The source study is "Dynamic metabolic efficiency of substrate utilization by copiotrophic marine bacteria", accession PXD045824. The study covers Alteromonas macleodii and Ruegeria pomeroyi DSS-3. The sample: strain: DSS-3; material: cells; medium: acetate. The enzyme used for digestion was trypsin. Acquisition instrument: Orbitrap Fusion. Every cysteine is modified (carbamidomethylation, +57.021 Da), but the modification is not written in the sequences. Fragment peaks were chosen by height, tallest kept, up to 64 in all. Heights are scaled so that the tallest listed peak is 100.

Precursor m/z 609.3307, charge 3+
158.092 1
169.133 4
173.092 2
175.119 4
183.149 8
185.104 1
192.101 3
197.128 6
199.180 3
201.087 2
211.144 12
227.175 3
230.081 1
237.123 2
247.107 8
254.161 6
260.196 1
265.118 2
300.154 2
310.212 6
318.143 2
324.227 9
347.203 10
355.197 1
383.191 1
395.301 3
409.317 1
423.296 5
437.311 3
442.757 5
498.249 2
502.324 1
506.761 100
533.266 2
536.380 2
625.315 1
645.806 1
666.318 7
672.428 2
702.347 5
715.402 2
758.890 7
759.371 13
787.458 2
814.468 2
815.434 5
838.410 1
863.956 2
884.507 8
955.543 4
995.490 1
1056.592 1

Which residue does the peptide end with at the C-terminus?
Arginine, R.

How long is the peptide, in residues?
16 residues.

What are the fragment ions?
175.119 is y1, 347.203 is y3, 533.266 is y5, 506.761 is y9(2+), 645.806 is y11(2+), 702.347 is y12(2+), 758.890 is y13(2+), 815.434 is y14(2+), 863.956 is y15(2+), 197.128 is b2, 310.212 is b3, 423.296 is b4, 536.380 is b5, 814.468 is b7, 158.092 is y1-NH3, 995.490 is y9-NH3, 498.249 is y9-NH3(2+), 169.133 is a2, 395.301 is a4, 173.092 is internal AT, 183.149 is internal PL-CO, 199.180 is internal LI-CO, 201.087 is internal EA, 211.144 is internal PL, 227.175 is internal LI, 254.161 is internal PR, 324.227 is internal PLI, 437.311 is internal PLII, 666.318 is internal PRPEAD, 715.402 is internal PLIIYD

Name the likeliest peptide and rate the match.
VPLIIYDPRPEADATR
How sure: 99%

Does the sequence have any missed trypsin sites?
Count: 0.